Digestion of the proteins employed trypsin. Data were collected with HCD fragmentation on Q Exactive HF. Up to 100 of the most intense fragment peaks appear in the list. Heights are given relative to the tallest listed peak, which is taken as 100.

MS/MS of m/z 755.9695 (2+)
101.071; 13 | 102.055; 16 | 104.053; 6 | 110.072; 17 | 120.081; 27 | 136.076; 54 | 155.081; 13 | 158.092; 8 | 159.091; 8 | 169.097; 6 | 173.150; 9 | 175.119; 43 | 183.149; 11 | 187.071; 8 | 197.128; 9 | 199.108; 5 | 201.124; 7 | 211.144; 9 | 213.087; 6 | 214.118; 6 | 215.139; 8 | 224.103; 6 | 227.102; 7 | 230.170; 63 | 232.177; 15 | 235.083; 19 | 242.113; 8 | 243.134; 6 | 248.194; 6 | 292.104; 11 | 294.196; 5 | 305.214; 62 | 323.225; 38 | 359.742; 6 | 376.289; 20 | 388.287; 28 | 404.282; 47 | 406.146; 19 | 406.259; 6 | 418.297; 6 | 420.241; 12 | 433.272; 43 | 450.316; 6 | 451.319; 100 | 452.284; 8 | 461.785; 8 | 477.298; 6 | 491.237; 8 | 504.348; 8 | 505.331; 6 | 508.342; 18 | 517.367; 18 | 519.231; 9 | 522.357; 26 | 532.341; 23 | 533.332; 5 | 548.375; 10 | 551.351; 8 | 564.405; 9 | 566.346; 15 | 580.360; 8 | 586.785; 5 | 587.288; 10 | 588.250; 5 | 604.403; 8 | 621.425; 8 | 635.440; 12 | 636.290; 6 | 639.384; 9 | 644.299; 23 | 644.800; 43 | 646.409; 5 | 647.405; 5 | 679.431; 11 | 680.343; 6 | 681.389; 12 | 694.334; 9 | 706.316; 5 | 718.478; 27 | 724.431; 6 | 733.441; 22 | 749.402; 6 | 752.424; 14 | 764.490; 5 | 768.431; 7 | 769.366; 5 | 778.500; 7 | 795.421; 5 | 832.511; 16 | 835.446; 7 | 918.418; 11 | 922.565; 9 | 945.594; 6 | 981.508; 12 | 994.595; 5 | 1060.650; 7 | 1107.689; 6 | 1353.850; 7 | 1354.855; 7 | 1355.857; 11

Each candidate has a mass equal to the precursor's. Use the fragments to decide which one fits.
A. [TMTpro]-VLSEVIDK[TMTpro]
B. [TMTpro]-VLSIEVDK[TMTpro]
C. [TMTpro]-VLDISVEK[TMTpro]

Choice A, [TMTpro]-VLSEVIDK[TMTpro].

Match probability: 0.99
Marked peaks: 102.055 is imm(E), 305.214 is cleaved tag, 376.289 is a1, 404.282 is b1, 451.319 is y1, 517.367 is b2, 566.346 is y2, 604.403 is b3, 679.431 is y3, 733.441 is b4, 778.500 is y4, 832.511 is b5, 945.594 is b6